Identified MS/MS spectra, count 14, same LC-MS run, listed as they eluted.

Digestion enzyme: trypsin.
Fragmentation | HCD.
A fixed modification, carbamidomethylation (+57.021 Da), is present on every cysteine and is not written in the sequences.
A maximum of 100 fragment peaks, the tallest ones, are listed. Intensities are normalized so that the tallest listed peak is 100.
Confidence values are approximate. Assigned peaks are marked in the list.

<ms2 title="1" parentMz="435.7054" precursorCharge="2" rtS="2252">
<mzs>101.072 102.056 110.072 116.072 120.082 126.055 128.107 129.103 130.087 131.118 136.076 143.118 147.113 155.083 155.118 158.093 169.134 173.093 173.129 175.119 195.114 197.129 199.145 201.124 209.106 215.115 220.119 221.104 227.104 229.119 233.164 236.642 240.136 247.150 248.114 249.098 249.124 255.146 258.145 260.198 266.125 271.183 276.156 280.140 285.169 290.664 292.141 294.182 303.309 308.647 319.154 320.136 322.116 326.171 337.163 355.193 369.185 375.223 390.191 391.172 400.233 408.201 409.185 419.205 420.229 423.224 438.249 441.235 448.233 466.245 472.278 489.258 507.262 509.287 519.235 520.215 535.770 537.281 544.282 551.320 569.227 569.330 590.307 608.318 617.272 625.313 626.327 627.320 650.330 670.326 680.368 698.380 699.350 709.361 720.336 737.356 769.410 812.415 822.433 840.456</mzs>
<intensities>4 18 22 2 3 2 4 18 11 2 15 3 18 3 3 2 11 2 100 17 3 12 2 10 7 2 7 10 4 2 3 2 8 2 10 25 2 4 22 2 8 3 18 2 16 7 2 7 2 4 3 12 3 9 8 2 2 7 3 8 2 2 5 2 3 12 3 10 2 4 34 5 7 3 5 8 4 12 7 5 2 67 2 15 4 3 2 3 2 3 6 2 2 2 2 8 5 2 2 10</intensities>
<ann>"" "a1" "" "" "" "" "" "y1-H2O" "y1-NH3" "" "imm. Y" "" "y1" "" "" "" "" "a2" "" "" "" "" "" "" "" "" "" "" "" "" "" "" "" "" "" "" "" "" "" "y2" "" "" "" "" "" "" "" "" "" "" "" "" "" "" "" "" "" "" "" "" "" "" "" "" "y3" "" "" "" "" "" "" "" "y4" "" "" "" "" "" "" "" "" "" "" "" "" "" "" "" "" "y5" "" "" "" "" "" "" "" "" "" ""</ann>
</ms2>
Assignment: EAYSCLK
Estimated probability: 90%
Elemental formula: C37H59N9O13S | Calculated mass: 869.3953 Da | Precursor error: +1.1 ppm | Bond coverage: 5 of 6

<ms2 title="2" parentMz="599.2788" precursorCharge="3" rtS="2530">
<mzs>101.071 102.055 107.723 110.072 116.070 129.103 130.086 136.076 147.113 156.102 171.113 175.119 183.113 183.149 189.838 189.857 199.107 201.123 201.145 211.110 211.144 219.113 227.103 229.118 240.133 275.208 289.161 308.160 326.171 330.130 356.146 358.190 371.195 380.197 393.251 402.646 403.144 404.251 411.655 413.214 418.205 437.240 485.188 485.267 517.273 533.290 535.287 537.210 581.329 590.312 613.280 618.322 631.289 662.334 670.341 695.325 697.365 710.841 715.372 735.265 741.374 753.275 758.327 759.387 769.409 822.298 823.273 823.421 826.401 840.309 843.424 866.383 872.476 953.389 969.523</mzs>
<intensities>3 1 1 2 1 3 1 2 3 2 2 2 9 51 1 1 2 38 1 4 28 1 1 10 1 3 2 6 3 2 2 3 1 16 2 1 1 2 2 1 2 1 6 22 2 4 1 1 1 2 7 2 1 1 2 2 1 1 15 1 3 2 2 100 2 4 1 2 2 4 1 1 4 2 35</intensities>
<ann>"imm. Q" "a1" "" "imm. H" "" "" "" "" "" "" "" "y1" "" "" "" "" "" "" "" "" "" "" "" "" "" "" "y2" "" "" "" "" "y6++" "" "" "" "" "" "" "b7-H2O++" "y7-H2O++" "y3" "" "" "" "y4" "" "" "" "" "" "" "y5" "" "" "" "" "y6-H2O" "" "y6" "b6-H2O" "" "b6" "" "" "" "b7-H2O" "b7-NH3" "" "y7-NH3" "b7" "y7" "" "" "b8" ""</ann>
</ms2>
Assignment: EEHNDQSLQPTVENR
Estimated probability: 90%
Elemental formula: C72H114N24O30 | Calculated mass: 1794.8133 Da | Precursor error: +0.7 ppm | Bond coverage: 9 of 14
Likely interfering peptide: EVPIPEEEKK (2+), giving y1 (147.113) | b2 (229.118) | y2 (275.208) | b3 (326.171) | y3 (404.251) | y4 (533.290) | y5 (662.334) | y6 (759.387) | y7 (872.476) | y8 (969.523)

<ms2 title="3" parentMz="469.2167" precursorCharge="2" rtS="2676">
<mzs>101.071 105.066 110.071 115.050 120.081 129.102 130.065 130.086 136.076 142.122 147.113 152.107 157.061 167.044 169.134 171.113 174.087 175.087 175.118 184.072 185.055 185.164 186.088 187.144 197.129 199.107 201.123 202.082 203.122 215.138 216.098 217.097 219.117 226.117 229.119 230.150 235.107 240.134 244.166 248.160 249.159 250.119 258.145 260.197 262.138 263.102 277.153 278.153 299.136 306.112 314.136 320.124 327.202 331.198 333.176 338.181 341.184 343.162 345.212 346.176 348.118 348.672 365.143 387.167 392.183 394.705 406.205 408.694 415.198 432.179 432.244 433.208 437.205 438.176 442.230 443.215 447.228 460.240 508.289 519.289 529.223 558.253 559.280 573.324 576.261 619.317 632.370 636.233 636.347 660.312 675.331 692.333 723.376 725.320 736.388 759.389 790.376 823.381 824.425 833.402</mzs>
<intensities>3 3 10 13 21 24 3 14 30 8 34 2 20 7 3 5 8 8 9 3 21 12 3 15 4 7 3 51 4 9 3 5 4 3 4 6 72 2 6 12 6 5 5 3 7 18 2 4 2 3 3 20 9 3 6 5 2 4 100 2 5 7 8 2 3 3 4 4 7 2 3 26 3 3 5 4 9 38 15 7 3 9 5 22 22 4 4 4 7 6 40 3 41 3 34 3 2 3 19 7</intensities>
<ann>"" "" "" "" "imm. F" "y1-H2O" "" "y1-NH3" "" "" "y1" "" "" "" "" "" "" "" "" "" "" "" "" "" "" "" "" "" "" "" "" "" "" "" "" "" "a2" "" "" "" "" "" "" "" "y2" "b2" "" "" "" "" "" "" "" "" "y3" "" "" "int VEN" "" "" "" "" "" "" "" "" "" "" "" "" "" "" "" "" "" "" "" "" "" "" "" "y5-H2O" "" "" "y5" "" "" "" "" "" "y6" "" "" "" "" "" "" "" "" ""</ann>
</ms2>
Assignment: DFVENADK
Estimated probability: 98%
Elemental formula: C40H60N10O16 | Calculated mass: 936.4189 Da | Precursor error: -0.0 ppm | Bond coverage: 5 of 7
Likely interfering peptide: LTSQGIYR (2+), giving y1 (175.118) | b2 (215.138) | y2 (338.181) | y4 (508.289) | y5 (636.347) | y6 (723.376) | y7 (824.425)

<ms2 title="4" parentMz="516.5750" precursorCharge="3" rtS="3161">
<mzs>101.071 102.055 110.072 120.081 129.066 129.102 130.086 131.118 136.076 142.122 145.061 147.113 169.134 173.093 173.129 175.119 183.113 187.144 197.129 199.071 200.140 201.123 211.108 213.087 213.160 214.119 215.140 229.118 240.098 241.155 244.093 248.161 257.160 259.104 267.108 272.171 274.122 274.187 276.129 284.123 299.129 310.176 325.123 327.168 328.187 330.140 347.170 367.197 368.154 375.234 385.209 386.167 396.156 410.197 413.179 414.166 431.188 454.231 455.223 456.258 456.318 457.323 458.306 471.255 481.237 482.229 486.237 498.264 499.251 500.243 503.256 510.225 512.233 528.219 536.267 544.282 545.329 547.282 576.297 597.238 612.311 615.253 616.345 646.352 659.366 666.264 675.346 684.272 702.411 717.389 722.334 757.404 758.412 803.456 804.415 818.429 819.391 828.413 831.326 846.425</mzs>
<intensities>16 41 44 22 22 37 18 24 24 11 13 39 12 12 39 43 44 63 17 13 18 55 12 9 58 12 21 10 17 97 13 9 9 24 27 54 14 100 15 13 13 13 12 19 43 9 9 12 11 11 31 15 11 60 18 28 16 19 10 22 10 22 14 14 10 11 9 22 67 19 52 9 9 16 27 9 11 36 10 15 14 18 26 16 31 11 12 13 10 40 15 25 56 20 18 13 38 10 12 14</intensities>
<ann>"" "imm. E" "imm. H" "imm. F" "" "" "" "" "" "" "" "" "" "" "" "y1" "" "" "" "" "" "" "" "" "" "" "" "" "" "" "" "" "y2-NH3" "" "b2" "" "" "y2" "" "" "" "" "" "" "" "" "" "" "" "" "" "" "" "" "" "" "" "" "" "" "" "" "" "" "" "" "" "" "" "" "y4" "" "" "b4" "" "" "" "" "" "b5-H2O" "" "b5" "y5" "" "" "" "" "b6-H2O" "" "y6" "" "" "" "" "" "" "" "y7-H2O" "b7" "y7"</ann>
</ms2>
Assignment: HEFNSSETLNDVR
Estimated probability: 99%
Elemental formula: C64H98N20O25 | Calculated mass: 1546.7012 Da | Precursor error: +1.3 ppm | Bond coverage: 9 of 12

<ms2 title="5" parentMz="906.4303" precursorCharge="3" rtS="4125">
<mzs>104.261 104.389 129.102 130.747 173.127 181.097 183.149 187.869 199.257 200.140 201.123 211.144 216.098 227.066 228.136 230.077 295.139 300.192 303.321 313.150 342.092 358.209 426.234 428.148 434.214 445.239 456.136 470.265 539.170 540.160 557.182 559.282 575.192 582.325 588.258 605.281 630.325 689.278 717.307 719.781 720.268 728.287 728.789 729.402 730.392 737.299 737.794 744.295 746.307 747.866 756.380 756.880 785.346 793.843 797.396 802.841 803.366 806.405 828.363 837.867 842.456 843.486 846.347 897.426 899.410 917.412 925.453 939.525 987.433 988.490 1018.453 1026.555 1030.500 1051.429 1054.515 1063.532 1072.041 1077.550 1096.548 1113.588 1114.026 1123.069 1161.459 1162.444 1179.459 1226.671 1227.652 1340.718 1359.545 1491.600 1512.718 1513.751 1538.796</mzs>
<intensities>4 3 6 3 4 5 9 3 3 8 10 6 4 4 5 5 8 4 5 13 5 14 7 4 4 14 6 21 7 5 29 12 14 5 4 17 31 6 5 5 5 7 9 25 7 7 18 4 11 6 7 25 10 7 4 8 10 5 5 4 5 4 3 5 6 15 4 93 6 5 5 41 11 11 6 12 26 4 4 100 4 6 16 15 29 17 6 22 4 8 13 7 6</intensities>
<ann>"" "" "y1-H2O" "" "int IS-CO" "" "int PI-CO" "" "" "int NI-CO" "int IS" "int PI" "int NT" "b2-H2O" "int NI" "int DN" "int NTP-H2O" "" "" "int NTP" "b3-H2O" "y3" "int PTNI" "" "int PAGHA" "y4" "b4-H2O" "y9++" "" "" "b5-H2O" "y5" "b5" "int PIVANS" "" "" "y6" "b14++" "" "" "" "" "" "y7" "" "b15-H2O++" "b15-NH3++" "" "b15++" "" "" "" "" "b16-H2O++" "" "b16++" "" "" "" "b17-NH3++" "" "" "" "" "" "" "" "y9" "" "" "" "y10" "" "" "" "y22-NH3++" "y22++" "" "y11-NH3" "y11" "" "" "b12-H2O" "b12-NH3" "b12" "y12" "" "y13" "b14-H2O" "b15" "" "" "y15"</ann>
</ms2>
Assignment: EDDNTPAGHAGNPTNISSPIVANSPNK
Estimated probability: 90%
Elemental formula: C112H177N35O44 | Calculated mass: 2716.2689 Da | Precursor error: +0.1 ppm | Bond coverage: 12 of 26

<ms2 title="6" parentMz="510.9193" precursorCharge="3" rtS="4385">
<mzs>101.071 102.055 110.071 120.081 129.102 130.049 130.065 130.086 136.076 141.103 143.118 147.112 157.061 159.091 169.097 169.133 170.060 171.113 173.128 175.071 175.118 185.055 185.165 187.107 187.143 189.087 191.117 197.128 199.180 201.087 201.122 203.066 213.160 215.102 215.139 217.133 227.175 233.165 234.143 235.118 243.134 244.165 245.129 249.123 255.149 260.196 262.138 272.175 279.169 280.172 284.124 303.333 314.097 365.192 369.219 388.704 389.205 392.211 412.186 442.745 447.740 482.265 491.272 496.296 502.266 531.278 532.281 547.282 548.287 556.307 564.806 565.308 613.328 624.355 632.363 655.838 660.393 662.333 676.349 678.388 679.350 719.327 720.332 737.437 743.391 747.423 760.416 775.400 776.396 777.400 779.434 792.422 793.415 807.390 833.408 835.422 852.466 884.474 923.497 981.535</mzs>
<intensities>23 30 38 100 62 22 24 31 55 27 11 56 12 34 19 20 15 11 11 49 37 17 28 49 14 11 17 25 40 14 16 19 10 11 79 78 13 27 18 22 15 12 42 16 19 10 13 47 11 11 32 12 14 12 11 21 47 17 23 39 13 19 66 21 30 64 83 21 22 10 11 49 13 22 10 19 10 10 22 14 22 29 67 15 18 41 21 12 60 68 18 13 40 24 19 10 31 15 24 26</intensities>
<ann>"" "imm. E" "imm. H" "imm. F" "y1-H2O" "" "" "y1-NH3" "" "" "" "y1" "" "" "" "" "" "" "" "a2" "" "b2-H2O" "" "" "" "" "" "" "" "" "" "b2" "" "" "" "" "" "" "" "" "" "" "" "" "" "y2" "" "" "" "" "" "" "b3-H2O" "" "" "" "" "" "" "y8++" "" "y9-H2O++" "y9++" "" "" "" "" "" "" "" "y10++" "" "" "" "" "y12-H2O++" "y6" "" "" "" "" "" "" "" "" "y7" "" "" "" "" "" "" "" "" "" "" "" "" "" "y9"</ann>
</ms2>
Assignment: DSEAFPHSSIEALK
Estimated probability: 99%
Elemental formula: C67H103N17O24 | Calculated mass: 1529.7362 Da | Precursor error: -0.1 ppm | Bond coverage: 8 of 13

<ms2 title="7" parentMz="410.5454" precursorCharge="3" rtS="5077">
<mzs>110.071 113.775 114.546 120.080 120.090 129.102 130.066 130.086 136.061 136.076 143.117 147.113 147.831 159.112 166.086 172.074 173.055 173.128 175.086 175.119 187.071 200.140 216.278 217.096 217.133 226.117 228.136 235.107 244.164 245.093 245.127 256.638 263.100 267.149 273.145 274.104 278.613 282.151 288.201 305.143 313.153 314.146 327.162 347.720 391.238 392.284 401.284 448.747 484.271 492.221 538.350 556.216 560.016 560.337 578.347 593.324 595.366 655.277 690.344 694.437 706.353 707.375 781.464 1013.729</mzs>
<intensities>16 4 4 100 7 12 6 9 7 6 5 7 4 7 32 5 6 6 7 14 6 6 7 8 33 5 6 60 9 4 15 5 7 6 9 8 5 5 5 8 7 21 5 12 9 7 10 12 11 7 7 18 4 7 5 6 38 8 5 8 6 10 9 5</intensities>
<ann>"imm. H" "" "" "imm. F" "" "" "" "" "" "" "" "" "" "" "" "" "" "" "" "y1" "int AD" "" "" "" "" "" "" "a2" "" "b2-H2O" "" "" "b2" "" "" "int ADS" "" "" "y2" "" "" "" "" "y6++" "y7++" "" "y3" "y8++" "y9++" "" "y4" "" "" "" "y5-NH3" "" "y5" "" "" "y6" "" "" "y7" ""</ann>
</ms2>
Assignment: DFADSVGHIIR
Estimated probability: 99%
Elemental formula: C54H84N16O17 | Calculated mass: 1228.6200 Da | Precursor error: -4.6 ppm | Bond coverage: 9 of 10

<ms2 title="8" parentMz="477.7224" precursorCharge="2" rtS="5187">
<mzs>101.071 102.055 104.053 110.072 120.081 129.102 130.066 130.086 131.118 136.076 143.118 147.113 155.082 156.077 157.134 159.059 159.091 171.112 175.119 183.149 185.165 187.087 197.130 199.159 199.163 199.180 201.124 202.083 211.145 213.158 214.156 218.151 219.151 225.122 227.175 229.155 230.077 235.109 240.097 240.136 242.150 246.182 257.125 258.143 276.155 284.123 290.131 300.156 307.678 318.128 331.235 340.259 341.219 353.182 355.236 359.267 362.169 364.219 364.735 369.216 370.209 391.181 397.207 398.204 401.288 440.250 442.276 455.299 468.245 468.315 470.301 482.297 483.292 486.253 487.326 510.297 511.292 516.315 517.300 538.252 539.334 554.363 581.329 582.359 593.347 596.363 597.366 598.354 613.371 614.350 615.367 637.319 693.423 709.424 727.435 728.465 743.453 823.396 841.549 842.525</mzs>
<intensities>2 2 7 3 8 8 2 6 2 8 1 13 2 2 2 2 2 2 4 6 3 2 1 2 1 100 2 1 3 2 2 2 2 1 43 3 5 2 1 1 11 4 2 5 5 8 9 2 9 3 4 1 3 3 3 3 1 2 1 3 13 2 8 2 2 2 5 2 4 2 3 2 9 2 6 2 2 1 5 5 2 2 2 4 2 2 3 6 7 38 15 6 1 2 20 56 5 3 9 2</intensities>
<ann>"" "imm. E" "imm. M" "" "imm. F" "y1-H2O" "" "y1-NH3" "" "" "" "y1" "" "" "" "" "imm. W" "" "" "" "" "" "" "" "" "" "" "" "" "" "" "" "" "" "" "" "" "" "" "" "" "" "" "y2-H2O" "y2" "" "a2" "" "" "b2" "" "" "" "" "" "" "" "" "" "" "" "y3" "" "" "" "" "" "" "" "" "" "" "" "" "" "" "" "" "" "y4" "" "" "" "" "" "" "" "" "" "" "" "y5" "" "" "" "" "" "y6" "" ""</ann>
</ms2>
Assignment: MWVFDEK
Estimated probability: 90%
Elemental formula: C45H63N9O12S | Calculated mass: 953.4317 Da | Precursor error: -1.5 ppm | Bond coverage: 6 of 6

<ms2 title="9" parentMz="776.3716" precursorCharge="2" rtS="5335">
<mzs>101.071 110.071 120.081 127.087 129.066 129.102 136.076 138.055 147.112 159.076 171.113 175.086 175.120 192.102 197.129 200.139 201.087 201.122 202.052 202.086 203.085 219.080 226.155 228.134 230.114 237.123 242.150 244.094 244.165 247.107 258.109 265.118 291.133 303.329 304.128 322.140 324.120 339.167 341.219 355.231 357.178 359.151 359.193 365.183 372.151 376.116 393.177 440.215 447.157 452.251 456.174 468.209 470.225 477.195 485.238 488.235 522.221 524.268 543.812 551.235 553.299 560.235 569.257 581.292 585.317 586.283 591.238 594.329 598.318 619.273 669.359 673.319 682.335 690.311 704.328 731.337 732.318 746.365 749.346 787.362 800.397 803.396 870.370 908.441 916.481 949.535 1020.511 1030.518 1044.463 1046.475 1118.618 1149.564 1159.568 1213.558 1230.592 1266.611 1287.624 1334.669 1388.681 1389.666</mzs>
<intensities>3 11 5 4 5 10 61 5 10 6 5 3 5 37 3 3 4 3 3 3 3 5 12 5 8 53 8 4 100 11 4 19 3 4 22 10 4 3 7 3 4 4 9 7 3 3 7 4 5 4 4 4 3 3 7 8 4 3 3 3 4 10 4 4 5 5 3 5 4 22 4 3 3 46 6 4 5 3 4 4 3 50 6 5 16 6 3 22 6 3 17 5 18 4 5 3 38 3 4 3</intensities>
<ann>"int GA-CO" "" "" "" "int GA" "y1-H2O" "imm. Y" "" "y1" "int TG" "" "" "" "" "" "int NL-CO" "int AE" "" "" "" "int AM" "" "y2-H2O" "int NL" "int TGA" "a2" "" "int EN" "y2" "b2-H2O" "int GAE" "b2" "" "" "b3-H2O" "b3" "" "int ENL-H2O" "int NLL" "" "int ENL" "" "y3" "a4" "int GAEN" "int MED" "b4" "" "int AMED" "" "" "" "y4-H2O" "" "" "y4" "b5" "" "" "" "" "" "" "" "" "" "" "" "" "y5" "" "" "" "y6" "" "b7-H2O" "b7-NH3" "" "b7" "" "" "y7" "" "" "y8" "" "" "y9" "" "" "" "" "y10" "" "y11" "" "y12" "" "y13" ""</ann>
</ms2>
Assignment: YTGAENLLAMEDPK
Estimated probability: 99%
Elemental formula: C67H106N16O24S | Calculated mass: 1550.7287 Da | Precursor error: -0.0 ppm | Bond coverage: 13 of 13

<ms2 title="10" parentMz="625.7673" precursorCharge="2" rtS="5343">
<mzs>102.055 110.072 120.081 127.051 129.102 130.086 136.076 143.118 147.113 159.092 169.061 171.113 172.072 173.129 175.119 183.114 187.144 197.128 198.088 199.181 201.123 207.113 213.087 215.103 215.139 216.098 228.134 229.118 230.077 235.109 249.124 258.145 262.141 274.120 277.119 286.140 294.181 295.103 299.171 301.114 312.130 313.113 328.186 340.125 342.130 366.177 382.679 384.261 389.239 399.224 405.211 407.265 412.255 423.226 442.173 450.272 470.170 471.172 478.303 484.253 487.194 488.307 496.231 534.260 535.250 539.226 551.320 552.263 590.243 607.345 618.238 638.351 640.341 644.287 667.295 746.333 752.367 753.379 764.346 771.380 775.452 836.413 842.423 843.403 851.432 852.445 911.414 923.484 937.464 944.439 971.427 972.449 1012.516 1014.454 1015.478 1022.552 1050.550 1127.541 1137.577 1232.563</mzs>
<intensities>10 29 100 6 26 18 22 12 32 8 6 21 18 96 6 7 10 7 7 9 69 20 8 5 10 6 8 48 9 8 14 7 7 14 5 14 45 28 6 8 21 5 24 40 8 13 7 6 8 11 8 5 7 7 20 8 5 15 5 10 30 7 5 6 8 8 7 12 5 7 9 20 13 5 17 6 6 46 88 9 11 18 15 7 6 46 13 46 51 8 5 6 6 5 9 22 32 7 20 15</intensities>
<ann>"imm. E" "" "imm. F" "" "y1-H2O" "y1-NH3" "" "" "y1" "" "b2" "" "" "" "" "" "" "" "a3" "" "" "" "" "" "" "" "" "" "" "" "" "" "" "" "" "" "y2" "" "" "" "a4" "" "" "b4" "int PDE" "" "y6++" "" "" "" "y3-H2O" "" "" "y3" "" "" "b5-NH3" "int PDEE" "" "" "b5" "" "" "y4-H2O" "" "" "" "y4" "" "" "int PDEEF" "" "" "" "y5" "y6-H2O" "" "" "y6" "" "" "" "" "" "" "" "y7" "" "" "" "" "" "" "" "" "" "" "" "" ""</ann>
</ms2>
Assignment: (pyro)-QGGNFPDEEFK
Estimated probability: 99%
Elemental formula: C56H75N13O20 | Calculated mass: 1249.5251 Da | Precursor error: -4.1 ppm | Bond coverage: 8 of 10
Likely interfering peptide: IGVAAICNGGGGASSIVIEK (3+), giving b2 (171.113) | y3 (389.239) | b5 (412.255) | y4 (488.307) | y7 (775.452)

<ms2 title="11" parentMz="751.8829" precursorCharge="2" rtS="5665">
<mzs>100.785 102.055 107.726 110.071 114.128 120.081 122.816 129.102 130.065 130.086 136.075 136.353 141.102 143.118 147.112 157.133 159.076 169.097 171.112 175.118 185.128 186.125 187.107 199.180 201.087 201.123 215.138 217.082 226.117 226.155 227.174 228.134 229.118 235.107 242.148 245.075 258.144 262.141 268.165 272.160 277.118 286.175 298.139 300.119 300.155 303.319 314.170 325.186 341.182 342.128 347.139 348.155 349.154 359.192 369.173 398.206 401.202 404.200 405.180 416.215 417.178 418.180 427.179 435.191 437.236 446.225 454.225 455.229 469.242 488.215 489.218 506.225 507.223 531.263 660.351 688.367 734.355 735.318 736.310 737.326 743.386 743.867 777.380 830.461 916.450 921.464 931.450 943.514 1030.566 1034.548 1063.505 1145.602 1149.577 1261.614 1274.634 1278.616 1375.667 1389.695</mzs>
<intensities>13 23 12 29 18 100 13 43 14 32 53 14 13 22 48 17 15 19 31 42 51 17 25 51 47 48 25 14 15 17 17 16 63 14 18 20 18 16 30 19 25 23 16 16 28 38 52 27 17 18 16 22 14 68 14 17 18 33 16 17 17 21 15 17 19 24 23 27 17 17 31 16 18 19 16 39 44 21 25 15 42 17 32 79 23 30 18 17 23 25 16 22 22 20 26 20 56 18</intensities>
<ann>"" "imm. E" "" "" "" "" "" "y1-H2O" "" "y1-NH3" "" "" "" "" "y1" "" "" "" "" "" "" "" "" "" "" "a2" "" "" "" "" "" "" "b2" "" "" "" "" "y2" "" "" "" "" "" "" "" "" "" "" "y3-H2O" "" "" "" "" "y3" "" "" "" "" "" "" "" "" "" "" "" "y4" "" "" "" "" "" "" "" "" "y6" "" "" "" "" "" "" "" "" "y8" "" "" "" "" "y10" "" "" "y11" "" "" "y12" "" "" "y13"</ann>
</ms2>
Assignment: LDEDSIGLTLSPDK
Estimated probability: 99%
Elemental formula: C64H107N15O26 | Calculated mass: 1501.7512 Da | Precursor error: +0.1 ppm | Bond coverage: 10 of 13

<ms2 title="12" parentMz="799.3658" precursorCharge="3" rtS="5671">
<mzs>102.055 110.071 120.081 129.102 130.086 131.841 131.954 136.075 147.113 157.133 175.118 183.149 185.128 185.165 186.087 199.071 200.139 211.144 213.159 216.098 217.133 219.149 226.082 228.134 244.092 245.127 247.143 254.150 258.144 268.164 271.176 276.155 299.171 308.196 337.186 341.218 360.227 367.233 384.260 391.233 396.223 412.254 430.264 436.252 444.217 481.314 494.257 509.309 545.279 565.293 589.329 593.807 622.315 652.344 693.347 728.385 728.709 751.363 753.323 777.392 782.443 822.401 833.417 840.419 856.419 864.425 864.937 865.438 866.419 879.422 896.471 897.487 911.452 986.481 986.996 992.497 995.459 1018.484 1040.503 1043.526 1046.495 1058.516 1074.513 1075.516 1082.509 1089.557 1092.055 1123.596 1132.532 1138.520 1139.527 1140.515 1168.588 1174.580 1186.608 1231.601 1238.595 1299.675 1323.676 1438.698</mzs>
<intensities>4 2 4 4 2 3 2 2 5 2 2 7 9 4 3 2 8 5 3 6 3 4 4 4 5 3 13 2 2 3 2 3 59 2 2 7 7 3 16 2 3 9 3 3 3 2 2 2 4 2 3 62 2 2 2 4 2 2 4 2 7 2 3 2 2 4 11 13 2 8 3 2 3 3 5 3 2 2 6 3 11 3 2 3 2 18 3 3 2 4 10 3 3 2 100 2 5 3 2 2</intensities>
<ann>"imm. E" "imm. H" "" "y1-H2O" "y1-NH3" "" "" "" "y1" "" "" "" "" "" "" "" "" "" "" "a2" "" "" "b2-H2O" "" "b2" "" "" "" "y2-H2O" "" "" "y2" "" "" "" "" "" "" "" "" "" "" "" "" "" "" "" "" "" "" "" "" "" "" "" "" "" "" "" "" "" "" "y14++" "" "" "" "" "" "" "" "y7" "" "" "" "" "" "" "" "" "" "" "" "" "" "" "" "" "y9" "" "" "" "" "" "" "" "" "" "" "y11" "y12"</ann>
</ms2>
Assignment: NENEDENLDAENIEQHLLEK
Estimated probability: 90%
Elemental formula: C98H154N28O42 | Calculated mass: 2395.0775 Da | Precursor error: -0.8 ppm | Bond coverage: 8 of 19
Likely interfering peptide: IANLPPIGAEQFAEK (2+), giving b2 (185.128) | b3 (299.171) | b4 (412.254) | y4 (494.257) | y5 (622.315) | y9 (992.497) | y12 (1299.675)

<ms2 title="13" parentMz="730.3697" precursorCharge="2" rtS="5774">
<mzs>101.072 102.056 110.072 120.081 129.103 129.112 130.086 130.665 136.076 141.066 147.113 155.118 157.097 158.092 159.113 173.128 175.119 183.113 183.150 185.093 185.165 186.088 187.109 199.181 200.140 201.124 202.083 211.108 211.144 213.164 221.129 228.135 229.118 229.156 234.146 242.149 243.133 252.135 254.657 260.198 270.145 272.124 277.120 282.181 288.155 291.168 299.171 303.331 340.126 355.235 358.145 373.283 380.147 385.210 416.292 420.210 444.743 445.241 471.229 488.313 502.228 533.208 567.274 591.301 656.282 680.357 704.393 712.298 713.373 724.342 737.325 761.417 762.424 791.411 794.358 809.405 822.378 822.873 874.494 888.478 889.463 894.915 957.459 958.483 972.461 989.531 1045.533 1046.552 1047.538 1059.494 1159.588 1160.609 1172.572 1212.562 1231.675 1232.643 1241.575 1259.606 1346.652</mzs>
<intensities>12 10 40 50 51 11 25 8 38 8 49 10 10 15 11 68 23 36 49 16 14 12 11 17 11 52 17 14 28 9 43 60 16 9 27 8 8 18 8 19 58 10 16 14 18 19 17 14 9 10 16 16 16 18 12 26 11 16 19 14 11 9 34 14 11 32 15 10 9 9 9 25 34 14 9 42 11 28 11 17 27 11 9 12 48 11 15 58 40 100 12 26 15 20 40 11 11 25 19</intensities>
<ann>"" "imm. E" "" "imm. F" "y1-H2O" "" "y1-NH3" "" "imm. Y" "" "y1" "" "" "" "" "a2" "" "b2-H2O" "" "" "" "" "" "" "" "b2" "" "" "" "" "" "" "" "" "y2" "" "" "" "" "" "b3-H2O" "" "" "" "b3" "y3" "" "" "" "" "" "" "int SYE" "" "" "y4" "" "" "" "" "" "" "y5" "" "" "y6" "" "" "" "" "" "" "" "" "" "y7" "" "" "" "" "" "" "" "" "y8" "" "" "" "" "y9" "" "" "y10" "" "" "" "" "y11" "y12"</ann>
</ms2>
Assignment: LSSLSYEIFEGSK
Estimated probability: 99%
Elemental formula: C66H102N14O23 | Calculated mass: 1458.7242 Da | Precursor error: +0.4 ppm | Bond coverage: 12 of 12

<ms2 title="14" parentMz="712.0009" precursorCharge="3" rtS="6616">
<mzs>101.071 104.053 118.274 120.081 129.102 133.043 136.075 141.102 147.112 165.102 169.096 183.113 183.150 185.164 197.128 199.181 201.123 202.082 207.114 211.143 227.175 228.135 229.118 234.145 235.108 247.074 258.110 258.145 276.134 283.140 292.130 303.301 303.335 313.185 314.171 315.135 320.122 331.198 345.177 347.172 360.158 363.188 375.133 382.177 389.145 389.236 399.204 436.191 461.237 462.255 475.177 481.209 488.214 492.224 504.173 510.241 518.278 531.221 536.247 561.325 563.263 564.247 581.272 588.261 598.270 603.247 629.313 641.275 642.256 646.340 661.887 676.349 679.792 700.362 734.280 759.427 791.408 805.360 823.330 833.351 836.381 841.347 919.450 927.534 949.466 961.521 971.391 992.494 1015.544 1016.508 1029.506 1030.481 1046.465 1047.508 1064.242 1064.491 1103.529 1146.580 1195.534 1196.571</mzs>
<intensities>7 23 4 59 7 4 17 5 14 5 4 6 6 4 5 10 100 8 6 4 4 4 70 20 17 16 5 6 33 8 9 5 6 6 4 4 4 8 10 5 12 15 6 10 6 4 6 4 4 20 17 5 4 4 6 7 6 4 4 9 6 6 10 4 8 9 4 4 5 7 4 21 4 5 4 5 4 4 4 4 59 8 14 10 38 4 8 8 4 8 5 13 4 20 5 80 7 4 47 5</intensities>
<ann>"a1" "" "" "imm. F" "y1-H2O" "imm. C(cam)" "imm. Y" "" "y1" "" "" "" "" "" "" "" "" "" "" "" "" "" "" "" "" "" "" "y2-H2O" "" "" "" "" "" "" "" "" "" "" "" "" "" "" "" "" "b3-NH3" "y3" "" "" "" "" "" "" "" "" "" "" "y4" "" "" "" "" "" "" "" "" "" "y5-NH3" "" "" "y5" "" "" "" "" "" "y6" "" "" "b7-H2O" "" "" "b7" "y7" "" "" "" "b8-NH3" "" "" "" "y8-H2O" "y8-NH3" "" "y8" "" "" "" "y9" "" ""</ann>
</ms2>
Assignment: QNYYTGNFVQCLQEIEK
Estimated probability: 99%
Elemental formula: C94H140N24O31S | Calculated mass: 2132.9837 Da | Precursor error: -1.3 ppm | Bond coverage: 9 of 16
Likely interfering peptide: DLMDLCDVVESK (2+), giving b2 (229.118) | y2 (234.145) | b3 (360.158) | y3 (363.188) | y4 (462.255) | y5 (561.325) | y6 (676.349) | y7 (836.381) | y8 (949.466) | y9 (1064.491) | y10 (1195.534)